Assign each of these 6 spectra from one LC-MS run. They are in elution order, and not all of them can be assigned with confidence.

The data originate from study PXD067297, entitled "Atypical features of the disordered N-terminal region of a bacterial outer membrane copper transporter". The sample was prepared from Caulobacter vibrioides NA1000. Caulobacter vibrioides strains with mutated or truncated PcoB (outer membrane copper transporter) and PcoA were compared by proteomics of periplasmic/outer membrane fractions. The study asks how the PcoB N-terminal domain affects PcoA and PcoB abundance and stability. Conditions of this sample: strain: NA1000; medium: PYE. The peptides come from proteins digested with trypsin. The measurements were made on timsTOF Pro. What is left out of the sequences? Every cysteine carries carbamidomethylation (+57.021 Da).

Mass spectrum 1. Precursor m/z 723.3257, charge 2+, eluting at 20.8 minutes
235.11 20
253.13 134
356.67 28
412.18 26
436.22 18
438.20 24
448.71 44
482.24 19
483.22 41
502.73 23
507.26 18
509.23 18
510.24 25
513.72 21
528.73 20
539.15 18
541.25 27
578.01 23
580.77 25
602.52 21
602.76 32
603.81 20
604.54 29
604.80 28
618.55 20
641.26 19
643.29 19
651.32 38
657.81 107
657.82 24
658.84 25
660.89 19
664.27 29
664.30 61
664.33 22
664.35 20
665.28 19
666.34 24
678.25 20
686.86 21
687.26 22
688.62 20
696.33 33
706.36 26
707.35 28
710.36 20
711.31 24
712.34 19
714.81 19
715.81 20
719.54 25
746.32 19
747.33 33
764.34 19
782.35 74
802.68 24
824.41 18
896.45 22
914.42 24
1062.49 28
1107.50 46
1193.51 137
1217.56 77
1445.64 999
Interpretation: MPGPEQAAPQADPH (0.85)
Labelled peaks: y2 (253.13), GPEQ internal (412.18), PGPEQ internal (509.23), y11^2 (580.77), y13^2 (657.81), y6 (664.30), b7 (711.31), p-NH3^2 (714.81), b8-H2O (764.34), b8 (782.35), b12 (1193.51), y12 (1217.56), p (1445.64)

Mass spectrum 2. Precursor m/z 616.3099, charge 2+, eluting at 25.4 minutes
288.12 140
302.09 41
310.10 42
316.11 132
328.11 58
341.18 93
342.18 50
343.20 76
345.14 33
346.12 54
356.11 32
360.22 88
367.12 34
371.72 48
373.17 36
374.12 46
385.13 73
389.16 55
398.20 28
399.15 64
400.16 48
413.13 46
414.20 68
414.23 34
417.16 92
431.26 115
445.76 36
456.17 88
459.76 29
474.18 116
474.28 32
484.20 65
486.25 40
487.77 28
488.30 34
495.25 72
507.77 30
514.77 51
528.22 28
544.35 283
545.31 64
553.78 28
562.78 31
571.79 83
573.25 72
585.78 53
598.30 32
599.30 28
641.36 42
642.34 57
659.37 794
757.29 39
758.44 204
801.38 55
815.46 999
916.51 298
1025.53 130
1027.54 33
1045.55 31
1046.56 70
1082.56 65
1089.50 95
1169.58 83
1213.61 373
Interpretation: ADQ[+0.9840]TGVDLANVK (0.99)
Labelled peaks: a3 (288.12), b3 (316.11), y3-NH3 (343.20), y3 (360.22), a4 (389.16), b4-H2O (399.15), DLAN internal (414.20), y4-NH3 (414.23), b4 (417.16), y4 (431.26), b5-H2O (456.17), b5 (474.18), y10-NH3^2 (514.77), y5 (544.35), y11-H2O^2 (571.79), b6 (573.25), y6-H2O (641.36), y6-NH3 (642.34), y6 (659.37), y7 (758.44), b8 (801.38), y8 (815.46), y9 (916.51), y10-H2O (1027.54), y10 (1045.55)

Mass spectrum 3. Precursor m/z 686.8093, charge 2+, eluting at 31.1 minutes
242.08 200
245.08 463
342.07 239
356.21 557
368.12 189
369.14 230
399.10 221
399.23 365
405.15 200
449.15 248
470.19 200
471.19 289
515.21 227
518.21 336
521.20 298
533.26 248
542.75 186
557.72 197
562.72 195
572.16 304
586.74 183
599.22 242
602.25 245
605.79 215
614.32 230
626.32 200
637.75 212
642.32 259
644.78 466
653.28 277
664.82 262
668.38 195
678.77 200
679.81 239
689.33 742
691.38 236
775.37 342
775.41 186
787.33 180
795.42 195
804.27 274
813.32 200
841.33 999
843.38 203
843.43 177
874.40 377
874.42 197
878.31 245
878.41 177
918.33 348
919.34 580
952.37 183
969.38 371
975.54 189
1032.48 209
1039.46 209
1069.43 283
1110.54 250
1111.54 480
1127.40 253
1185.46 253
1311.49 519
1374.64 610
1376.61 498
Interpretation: ELLVGGPEEGEED (0.70)
Labelled peaks: y2-H2O (245.08), b3 (356.21), y4 (449.15), b8 (795.42), y9 (918.33), b11 (1110.54)

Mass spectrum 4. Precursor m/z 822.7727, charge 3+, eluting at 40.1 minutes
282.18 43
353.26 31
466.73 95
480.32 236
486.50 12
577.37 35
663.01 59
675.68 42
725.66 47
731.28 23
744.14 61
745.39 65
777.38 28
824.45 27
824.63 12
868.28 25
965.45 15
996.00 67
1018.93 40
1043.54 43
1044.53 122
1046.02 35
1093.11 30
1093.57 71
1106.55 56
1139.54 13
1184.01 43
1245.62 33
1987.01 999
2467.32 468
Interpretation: APLVVPPDYALRPPAPGEPRPQE (0.60)
Labelled peaks: b3 (282.18), b5 (480.32), b6 (577.37), y19^2 (1043.54), y18 (1987.01)

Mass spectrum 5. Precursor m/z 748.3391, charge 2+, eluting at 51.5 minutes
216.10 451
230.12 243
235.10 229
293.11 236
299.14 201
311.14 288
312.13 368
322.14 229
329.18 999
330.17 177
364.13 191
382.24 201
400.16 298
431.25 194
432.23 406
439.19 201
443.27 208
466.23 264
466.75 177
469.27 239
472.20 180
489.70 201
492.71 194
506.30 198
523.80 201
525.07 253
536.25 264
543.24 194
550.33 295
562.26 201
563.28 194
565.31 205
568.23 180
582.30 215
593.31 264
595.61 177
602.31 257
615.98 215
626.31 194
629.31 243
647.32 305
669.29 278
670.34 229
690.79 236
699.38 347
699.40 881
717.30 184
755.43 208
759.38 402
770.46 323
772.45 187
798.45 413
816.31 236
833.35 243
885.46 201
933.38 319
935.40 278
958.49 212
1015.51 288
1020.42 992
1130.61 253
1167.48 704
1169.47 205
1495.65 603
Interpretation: TNLFSTVEHDFGE (0.60)
Labelled peaks: b2 (216.10), b3 (329.18), b5 (563.28), y8 (933.38), y9 (1020.42), y10 (1167.48)

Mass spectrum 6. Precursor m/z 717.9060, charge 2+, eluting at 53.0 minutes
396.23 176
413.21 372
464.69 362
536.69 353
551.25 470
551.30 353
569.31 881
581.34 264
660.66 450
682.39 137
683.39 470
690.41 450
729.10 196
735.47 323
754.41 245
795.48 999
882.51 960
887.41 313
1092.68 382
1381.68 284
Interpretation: GGLDPLSLLTGHVR (0.80)
Labelled peaks: y5-H2O (551.30), y5 (569.31), y6 (682.39), y7 (795.48), y8 (882.51)